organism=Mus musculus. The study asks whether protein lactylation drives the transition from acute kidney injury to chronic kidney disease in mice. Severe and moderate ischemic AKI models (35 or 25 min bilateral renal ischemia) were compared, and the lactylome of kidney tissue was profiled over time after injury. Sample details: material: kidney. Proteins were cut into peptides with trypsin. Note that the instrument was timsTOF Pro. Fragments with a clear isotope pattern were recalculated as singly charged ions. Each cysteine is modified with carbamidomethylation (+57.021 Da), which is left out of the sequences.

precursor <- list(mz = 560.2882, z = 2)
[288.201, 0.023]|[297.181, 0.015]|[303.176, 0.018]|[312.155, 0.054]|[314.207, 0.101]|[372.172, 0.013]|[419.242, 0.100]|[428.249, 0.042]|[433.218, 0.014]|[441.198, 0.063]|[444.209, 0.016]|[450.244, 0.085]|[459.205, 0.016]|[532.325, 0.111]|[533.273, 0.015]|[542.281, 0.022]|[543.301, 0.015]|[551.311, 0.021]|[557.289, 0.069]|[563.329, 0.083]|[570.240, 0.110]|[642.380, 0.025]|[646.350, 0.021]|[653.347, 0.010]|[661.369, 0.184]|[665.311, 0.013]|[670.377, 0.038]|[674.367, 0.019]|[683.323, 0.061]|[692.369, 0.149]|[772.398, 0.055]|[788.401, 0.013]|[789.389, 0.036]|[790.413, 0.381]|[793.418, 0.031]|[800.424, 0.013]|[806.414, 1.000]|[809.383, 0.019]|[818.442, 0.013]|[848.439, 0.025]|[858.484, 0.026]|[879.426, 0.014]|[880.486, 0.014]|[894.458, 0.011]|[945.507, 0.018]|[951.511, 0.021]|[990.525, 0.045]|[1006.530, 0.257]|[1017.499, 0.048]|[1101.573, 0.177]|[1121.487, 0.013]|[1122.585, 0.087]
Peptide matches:
  EK[+72.0211]EELMLR [0.90]
Modifications: lactylation on K2
Monoisotopic mass: 1118.5642 Da
Intensity explained: 32%
Bond coverage: 6 of 7
From protein: Ezrin (Ezr, P26040)
Location: 343-350
Neutral mass: 1118.562 Da
Peak assignments:
mz,ion
790.413,y6
661.369,y5
532.325,y4
570.240,b4-H2O
419.242,y3
441.198,b3-H2O
683.323,b5-H2O
772.398,y6-H2O
312.155,b2-H2O
990.525,y7
288.201,y2
459.205,b3
372.172,int. EEL